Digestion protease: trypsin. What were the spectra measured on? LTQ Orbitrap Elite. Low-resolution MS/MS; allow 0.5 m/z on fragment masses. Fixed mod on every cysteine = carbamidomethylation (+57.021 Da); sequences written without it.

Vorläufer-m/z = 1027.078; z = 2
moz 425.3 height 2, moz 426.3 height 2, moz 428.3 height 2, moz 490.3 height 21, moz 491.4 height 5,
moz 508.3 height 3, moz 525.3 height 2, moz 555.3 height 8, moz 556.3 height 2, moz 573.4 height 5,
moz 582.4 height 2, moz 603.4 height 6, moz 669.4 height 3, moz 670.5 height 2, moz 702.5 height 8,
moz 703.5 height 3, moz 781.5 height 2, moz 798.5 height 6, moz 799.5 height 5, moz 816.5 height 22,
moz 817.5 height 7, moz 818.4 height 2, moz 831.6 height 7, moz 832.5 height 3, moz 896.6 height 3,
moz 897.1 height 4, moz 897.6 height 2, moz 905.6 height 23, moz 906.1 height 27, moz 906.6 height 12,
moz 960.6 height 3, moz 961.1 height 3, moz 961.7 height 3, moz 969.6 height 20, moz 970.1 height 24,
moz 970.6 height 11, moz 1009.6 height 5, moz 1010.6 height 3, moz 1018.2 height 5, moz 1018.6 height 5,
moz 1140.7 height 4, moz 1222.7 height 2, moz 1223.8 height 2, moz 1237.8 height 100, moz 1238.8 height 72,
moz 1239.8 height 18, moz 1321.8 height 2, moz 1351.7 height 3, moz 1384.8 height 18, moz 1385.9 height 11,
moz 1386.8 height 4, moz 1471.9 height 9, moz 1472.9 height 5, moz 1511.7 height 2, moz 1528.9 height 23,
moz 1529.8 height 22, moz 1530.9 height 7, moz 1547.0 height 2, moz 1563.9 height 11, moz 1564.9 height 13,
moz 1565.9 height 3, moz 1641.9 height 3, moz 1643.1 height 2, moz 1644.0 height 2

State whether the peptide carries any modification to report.
The answer is no.

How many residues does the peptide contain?
Number of residues: 19.

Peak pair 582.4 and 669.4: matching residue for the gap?
The separation is 87.0, consistent with serine (S) at residue mass 87.0.

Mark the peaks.
490.3 = y4; 603.4 = y5; 702.5 = y6; 831.6 = y7; 1140.7 = y10; 1237.8 = y11; 1384.8 = y12; 1471.9 = y13; 1528.9 = y14; 1641.9 = y15; 905.6 = y17++; 969.6 = y18++; 525.3 = b5; 582.4 = b6; 669.4 = b7; 816.5 = b8; 1222.7 = b12; 1351.7 = b13; 1563.9 = b15; 960.6 = y18-H2O++; 508.3 = b5-NH3; 798.5 = b8-H2O; 1547.0 = b15-NH3; 1018.2 = precursor-H2O++; 491.4 = y4 iso1; 703.5 = y6 iso1; 817.5 = b8 iso1; 832.5 = y7 iso1; 1223.8 = b12 iso1; 1238.8 = y11 iso1; 1385.9 = y12 iso1; 1472.9 = y13 iso1; 1529.8 = y14 iso1; 1564.9 = b15 iso1

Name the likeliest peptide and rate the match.
DKPALGSFPLPVEVIPFAR
Match confidence: secure, 99%

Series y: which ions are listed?
y4, y5, y6, y7, y10, y11, y12, y13, y14, y15, y17 and y18.

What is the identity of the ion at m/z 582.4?
Assignment for m/z 582.4: b6, i.e. the first 6 residues (DKPALG), charge 1+.

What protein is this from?
Ribose-5-phosphate isomerase A (rpiA, A0A1E7YMQ5), residues 122 to 140.

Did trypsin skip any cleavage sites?
Zero missed sites.